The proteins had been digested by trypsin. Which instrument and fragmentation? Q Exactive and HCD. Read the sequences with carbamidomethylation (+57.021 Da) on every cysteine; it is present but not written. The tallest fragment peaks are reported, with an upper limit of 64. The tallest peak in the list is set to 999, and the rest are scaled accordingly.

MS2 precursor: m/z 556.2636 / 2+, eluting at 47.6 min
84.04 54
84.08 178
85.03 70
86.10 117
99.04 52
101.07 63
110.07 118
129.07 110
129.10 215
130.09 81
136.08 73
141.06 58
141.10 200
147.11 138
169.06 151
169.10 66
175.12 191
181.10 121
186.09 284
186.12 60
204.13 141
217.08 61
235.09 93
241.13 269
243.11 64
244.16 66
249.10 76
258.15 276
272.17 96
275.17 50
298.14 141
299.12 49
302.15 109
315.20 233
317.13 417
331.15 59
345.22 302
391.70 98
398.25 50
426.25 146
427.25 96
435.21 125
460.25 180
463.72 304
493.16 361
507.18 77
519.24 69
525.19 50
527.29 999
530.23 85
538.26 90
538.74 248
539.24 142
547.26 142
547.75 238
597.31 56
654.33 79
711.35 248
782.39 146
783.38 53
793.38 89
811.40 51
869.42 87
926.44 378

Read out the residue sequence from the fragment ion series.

Precursor neutral mass is 1110.513 Da (m/z 556.2636, charge state 2+).

y ladder, starting at 19.018 for water plus a proton, read from the C-terminus:
y1 175.12: +156.10 = R
y3 345.22: +170.10 = possibly A + V, or G + L/I
y4 460.25: +115.03 = a gap consistent with D
y5 597.31: +137.06 = H
y6 654.33: +57.02 = G
y7 711.35: +57.02 = G
y8 782.39: +71.04 = A
y9 869.42: +87.03 = S
y10 926.44: +57.02 = G
Step from the last y ion to MH+: 185.08 = possibly A + N, or G + Q

b series read N-terminus first; origin at a proton (1.007):
b2 186.09: +185.08 = possibly A + N, or G + Q
b3 243.11: +57.02 = G

Result: [185.08]GSAGGH[115.03][170.10]R, incomplete where a mass is shown.

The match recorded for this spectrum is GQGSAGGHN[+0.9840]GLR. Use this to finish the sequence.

185.08 Da is GQ, whose residues add up to 185.080.
115.03 Da is N[+0.9840], whose residues add up to 115.027.
170.10 Da is GL, whose residues add up to 170.106.
Its calculated mass is 1110.517 Da, and the precursor gives 1110.513.

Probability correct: 0.99
Fragment assignments: imm Q-NH3 84.04; imm L/I 86.10; imm Q 101.07; imm H 110.07; b2-NH3 169.06; y1 175.12; b2 186.09; b3 243.11; y3 345.22; y8++ 391.70; y9++ 435.21; y4 460.25; y10++ 463.72; y11-NH3++ 519.24; precursor-H2O++ 547.26; precursor-NH3++ 547.75; y5 597.31; y6 654.33; y7 711.35; y8 782.39; y9 869.42; y10 926.44